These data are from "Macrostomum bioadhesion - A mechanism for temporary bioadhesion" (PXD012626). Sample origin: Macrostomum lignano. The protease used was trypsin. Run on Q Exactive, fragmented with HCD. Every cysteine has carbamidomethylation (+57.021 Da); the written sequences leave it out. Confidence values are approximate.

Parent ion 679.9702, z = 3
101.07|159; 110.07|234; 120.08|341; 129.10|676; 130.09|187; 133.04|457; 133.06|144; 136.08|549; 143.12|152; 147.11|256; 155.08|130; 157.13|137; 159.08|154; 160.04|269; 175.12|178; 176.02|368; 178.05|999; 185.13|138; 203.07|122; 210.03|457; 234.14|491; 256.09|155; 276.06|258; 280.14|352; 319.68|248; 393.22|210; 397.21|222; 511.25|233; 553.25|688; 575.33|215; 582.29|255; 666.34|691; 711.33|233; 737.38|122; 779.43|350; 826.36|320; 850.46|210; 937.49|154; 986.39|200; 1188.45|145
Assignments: 110.07 [imm H], 129.10 [y1-18], 130.09 [y1-17], 133.04 [imm C(cam)], 136.08 [imm Y], 147.11 [y1], 157.13 [internal-LA-28], 159.08 [internal-AS], 185.13 [internal-LA], 203.07 [internal-SD], 234.14 [y2], 276.06 [internal-DC], 280.14 [b3], 393.22 [b4], 397.21 [y3], 511.25 [y4], 553.25 [b5], 582.29 [y5], 666.34 [b6], 711.33 [y6], 779.43 [b7], 826.36 [y7], 850.46 [b8], 937.49 [b9], 986.39 [y8], 1188.45 [y10]
Assignment: AAHLCILASDCDEANYSK
Estimated probability: 0.99
Chemical formula: C84H132N24O31S2
Mass error: -2.2 ppm
Intensity explained: 67%
Backbone bonds with an ion: 15 of 17
Neutral mass: 2036.889 Da